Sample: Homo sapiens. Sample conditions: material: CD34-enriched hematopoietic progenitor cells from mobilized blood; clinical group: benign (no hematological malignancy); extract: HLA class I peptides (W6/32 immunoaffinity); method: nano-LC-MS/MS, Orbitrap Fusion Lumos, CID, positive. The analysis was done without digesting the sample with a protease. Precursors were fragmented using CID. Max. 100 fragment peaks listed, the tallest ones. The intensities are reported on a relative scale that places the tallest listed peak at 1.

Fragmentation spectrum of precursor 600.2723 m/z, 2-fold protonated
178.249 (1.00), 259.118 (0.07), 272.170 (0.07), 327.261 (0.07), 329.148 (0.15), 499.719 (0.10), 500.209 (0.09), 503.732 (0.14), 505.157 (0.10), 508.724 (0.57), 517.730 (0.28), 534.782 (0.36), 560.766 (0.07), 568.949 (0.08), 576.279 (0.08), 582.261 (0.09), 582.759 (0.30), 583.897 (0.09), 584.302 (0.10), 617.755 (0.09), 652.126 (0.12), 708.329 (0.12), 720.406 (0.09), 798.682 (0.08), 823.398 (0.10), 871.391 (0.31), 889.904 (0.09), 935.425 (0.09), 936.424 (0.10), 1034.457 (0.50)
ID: TYERGTYYF
Estimated probability: 99%
Also possible: -
Mods: none
Mass error: +0.5 ppm
Intensity explained: 38%
From protein: CCR4-NOT transcription complex subunit 2 (CNOT2, Q9NZN8)
Species: Homo sapiens
Interpreted peaks:
329.148 → y2
935.425 → y7
708.329 → b6
871.391 → b7
1034.457 → b8
517.730 → b8^2+
508.724 → b8-18^2+
936.424 → y7 isotope